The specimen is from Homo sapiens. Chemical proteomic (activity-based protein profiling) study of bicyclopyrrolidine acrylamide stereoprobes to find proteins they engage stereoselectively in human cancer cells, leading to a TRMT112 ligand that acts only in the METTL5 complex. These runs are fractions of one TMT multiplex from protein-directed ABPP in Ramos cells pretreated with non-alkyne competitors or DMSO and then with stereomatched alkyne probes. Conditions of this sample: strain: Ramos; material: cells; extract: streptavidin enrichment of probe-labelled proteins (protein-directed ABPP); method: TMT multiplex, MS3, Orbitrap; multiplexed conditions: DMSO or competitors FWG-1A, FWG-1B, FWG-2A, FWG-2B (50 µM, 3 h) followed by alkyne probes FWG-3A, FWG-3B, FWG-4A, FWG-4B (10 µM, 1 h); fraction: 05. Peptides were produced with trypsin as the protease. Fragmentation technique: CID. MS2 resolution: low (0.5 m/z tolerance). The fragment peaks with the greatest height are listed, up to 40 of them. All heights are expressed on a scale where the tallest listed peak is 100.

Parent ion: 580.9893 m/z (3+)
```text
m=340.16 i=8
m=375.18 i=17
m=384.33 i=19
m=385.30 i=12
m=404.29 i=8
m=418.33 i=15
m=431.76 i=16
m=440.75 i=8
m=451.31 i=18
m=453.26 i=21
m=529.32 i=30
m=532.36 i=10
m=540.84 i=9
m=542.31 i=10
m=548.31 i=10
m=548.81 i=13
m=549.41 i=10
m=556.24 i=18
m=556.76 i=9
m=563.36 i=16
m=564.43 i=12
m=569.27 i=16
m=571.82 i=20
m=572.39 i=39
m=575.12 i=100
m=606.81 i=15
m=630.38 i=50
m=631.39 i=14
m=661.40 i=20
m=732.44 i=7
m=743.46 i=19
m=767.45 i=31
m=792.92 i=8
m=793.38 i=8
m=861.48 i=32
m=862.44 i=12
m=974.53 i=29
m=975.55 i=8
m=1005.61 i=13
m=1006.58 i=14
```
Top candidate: [+304.2071]-VQQ[+0.9840]AELHTGSLPR (0.95); [+304.2071]-VQ[+0.9840]QAELHTGSLPR (0.05)
Same sequence; the site is what is uncertain.
Precursor mass error: -1.7 ppm
Explained intensity: 58%
Cleavages seen: 9 of 12
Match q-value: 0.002
Taxon: Homo sapiens
Measured neutral mass: 1739.946 Da
Order not fixed by the main ion series: G9-S10, L11-R13
Identified fragments (first sequence):
mz,ion
385.30,y3
529.32,y5
630.38,y6
767.45,y7
384.33,y7^2
440.75,y8^2
540.84,y10^2
404.29,b1
532.36,b2
661.40,b3
732.44,b4
861.48,b5
974.53,b6
556.24,b7^2
606.81,b8^2
575.12,p-H2O^3
631.39,y6 13C
862.44,b5 13C
975.55,b6 13C